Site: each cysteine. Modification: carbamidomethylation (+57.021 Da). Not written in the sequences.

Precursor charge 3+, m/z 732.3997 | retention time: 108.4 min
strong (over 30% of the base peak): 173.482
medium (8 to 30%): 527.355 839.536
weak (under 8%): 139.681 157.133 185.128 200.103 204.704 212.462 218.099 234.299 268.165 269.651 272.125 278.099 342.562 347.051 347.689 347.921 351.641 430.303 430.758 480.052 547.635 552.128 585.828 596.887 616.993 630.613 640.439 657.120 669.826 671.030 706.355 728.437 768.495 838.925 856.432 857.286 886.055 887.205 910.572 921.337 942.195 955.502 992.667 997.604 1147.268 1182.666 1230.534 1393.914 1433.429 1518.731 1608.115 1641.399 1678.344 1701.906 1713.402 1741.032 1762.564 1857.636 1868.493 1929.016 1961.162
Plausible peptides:
  ALSWAQQAVADGSAAQLPAVLK, 0.90
Modified residues: none
Calculated mass: 2194.1746 Da
Error: +1.2 ppm
Share of listed intensity explained: 23%
Bonds covered: 10 of 21
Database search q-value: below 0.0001
From protein: DUF924 domain-containing protein (CHLRE_07g329650v5, A0A2K3DJU8)
Residues: 104-125
Taxon: Chlamydomonas reinhardtii
Order taken from the database: A1-L2, S3-A8, A10-G12, A19-K22
Fragment annotation: a2 = 157.13, b2 = 185.13, PAV internal = 268.17, y4 = 430.30, y5 = 527.36, y6 = 640.44, y20^3+ = 671.03, y7 = 768.50, y8 = 839.54, b8 = 856.43, y9 = 910.57, b9 = 955.50, y10 = 997.60

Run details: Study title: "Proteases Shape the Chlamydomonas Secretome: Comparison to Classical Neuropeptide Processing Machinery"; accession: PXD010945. Sample origin: Chlamydomonas reinhardtii. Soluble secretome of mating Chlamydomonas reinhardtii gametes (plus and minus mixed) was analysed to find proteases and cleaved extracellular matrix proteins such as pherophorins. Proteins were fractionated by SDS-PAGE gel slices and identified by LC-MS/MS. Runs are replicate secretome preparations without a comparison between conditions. Sample conditions: material: soluble secretome of mating gametes; extract: SDS-PAGE gel slice, tryptic digest. Digestion was done with trypsin. MS/MS on Orbitrap Fusion, fragmentation by HCD.